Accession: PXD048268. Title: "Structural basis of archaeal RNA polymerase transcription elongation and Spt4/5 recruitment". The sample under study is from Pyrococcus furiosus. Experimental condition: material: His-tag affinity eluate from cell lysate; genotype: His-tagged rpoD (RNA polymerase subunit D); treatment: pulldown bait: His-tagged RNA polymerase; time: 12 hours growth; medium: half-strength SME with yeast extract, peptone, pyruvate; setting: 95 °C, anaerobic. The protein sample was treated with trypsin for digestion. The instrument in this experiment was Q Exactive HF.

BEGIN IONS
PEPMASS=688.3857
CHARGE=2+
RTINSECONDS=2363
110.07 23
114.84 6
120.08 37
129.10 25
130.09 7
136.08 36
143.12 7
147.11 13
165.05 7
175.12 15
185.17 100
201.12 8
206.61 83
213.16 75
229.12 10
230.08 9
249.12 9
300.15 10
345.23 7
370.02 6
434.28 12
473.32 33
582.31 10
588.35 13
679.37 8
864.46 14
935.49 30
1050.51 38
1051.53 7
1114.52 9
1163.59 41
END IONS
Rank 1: LVIDAFEDLGRK - 99%
Modified residues: none | Theoretical neutral mass: 1374.7507 Da | Precursor mass error: +4.5 ppm | Bond coverage: 7 of 11 | Protein match: 8-amino-7-ketopelargonate synthase (PFDSM3638_01260, A0A5C0XNH4) | Residues: 379-390 | Organism: Pyrococcus furiosus
Peak annotations:
  120.08 imm. F
  129.10 y1-H2O
  130.09 y1-NH3
  147.11 y1
  185.17 a2
  201.12 int(ID-CO)
  213.16 b2
  229.12 int(ID)
  300.15 int(IDA)
  473.32 y4
  582.31 y10²⁺
  588.35 y5
  679.37 precursor-H2O²⁺
  864.46 y7
  935.49 y8
  1050.51 y9